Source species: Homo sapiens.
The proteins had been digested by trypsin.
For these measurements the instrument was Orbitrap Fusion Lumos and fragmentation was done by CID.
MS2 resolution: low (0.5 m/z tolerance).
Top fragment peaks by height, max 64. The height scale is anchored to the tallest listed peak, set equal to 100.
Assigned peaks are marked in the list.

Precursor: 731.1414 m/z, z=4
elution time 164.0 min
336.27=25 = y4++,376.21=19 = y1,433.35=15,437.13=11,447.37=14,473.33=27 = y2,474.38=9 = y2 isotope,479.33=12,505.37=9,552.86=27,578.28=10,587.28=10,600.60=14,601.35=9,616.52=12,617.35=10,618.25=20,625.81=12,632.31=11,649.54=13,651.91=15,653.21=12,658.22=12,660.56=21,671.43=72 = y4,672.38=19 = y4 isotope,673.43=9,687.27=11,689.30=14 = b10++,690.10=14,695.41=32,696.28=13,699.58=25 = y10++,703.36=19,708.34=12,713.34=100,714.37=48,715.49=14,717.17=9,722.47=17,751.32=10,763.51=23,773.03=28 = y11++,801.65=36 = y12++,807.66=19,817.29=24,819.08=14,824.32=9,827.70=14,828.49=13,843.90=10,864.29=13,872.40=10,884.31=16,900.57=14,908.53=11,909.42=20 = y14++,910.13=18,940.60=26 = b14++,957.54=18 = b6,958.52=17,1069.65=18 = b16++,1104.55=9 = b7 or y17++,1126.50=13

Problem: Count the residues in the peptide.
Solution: The peptide has 21 residues.

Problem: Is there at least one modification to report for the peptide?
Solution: Yes: a TMT 6/10/11-plex tag on the N-terminus and a TMT 6/10/11-plex tag on K21.

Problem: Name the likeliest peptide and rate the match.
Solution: [TMT6plex]-EELLNEFSEGFELLEELPTPK[TMT6plex] (prob. 0.99)

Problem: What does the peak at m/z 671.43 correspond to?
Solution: m/z 671.43 is due to y4, that is, the last 4 residues (PTPK), charge 1+.